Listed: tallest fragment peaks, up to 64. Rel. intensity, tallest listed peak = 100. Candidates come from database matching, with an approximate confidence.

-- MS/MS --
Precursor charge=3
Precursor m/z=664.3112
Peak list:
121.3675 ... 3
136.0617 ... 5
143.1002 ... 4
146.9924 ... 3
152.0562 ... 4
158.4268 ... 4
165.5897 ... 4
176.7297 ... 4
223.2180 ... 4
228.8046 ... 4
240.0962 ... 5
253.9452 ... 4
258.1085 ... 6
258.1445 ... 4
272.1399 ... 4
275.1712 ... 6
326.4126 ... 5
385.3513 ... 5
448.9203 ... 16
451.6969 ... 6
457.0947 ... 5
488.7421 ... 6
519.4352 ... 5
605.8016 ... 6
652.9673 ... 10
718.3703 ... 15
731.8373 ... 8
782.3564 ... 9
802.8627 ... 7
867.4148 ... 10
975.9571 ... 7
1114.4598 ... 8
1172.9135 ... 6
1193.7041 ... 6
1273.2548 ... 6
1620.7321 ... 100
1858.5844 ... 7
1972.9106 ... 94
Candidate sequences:
1. QEIGTGEATEQEEGKEQK (90%)
Modifications: none
Molecular formula: C80H131N23O36
Matched intensity: 39%
Bonds covered: 6 of 17
Measured neutral mass: 1989.912 Da
Residues whose order the peaks leave open: Q1-E2, G6-E12, E13-E16, Q17-K18
Fragment matches: 1620.7321: y15+, 718.3703: y6+, 867.4148: y16++, 782.3564: y14++, 731.8373: y13++, 258.1085: b2+, 275.1712: y2+, 240.0962: b2-H2O+, 258.1445: y2-NH3+

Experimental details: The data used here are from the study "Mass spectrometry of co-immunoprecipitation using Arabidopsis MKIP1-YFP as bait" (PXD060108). The sample was sourced from Arabidopsis thaliana. The peptides result from digestion with trypsin. The mass spectrometer was Q Exactive. Fragments with a clear isotope pattern were recalculated as singly charged ions.